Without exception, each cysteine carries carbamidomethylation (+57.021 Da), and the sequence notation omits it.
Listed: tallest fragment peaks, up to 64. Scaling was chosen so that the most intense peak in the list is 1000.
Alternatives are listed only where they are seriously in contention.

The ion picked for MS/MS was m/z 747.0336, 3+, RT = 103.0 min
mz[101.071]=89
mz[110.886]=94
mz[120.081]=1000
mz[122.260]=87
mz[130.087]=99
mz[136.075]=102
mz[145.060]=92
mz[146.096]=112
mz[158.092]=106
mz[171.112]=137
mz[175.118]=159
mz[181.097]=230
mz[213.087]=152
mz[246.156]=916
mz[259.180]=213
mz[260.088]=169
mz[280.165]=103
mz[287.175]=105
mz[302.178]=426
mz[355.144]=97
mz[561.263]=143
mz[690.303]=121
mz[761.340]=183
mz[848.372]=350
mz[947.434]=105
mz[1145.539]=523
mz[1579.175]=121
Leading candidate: SGDFAGSVFLLPTVSAEEADAR
Est. probability: 99%
Mods: none; Formula: C98H151N25O35; Calculated monoisotopic mass: 2238.0804 Da; Mass error: -0.7 ppm; Backbone bonds with an ion: 11 of 21; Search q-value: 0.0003; Protein: Peroxiredoxin (PTTT1_LOCUS34618, A0A8J9T9Z3); Taxon: Phaeodactylum tricornutum
Fragment matches: 120.081 [F immonium], 145.060 [b2], 158.092 [y1-17], 175.118 [y1], 181.097 [y3^2], 246.156 [y2], 260.088 [b3], 561.263 [y5], 690.303 [y6], 761.340 [y7], 848.372 [y8], 947.434 [y9], 1145.539 [y11]

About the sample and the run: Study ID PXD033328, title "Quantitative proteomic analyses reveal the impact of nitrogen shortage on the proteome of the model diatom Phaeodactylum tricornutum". Derived from Phaeodactylum tricornutum. Recorded for this sample: strain: Pt1 CCMP2561; material: cells; time: 7 days. Protease: trypsin. Recorded with HCD fragmentation (instrument: Q Exactive HF).